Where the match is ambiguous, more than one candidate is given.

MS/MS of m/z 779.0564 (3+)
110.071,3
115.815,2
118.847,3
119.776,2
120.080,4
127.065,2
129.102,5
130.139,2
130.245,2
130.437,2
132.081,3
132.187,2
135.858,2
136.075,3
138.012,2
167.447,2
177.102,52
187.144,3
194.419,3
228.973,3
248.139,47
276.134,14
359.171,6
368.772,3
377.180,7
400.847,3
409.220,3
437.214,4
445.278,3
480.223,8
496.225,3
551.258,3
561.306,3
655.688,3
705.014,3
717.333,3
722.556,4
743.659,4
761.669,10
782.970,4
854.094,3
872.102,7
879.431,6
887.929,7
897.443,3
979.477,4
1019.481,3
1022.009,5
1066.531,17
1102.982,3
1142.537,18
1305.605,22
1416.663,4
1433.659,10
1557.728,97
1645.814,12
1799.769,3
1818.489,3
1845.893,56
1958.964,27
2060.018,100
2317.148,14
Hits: {"[Carbamidomethyl]-FATLAELVQYYMEHHGQLK": "55%"}
Measured neutral mass: 2334.147 Da
Annotated peaks: {"110.071": "immonium H", "120.080": "immonium F", "129.102": "y1-18", "136.075": "immonium Y", "177.102": "a1", "248.139": "a2", "276.134": "b2", "359.171": "b3-18", "377.180": "b3", "445.278": "y4", "561.306": "b5", "717.333": "y11^2+", "887.929": "y14^2+", "979.477": "y8", "1022.009": "y17-17^2+", "1142.537": "y9", "1305.605": "y10", "1433.659": "y11", "1645.814": "y13", "1845.893": "y15", "1958.964": "y16", "2060.018": "y17"}

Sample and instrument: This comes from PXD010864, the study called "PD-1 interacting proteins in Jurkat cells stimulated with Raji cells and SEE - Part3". Species sampled: Homo sapiens. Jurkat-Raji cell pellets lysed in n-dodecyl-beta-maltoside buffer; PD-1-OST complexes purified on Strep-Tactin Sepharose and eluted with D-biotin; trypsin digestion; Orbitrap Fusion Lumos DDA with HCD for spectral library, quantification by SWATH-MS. Sample conditions: strain: Jurkat T cells with Raji B cells; material: cell lysate; extract: Strep-Tactin affinity purification of PD-1 complexes. For digestion, trypsin was used. The data come from Orbitrap Fusion Lumos. The software merged each recognised isotope cluster into one peak at charge 1.